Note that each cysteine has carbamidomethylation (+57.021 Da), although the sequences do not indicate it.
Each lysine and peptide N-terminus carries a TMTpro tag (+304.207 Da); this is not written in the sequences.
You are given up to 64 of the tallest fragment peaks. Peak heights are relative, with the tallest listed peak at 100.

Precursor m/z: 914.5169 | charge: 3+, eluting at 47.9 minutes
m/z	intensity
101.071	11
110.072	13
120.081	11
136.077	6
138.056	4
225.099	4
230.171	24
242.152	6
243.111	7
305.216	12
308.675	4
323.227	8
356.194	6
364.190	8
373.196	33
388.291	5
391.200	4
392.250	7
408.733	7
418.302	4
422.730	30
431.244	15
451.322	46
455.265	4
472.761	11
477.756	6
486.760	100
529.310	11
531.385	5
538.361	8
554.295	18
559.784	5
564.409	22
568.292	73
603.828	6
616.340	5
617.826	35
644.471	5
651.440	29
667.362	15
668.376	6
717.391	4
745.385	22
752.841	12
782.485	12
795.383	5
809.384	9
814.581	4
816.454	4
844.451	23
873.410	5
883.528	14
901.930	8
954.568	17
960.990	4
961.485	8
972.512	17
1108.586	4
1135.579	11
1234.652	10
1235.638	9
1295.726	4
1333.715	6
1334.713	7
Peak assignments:
y1: 451.322
y2: 564.409
y3: 651.440
y4: 782.485
y5: 883.528
y6: 954.568
b1: 392.250
b2: 529.310
b3: 616.340
b3^2+: 308.675
b4: 745.385
b4^2+: 373.196
b5: 844.451
b5^2+: 422.730
b6: 972.512
b6^2+: 486.760
b7: 1135.579
b7^2+: 568.292
b8: 1234.652
b8^2+: 617.826
b9: 1333.715
b9^2+: 667.362
b4-H2O^2+: 364.190
b6-H2O^2+: 477.756
b7-NH3^2+: 559.784
a4: 717.391
a5: 816.454
internal HS: 225.099
internal LQ: 242.152
internal QN: 243.111
internal LQN: 356.194
internal VQY: 391.200
internal VLQN: 455.265
immonium Q: 101.071
immonium H: 110.072
immonium Y: 136.077
tag ion: 305.216
b9 M+1: 1334.713
ID: SHSEVQYVVLQNVATMSIK - 0.99
Modifications: only the fixed ones
Monoisotopic mass: 2740.5079 Da
Mass error: +7.7 ppm
Intensity explained: 76%
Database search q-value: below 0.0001
From protein: AP-3 complex subunit beta-2 (Ap3b2, Q9JME5)
Location: 350-368
Species: Mus musculus
Residues whose order the peaks leave open: L10-V13

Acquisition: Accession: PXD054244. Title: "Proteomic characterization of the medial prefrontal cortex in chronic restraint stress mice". Species of origin: Mus musculus. Experimental condition: material: medial prefrontal cortex. Enzymatic digestion was performed using trypsin. The measurements were made on Orbitrap Fusion Lumos.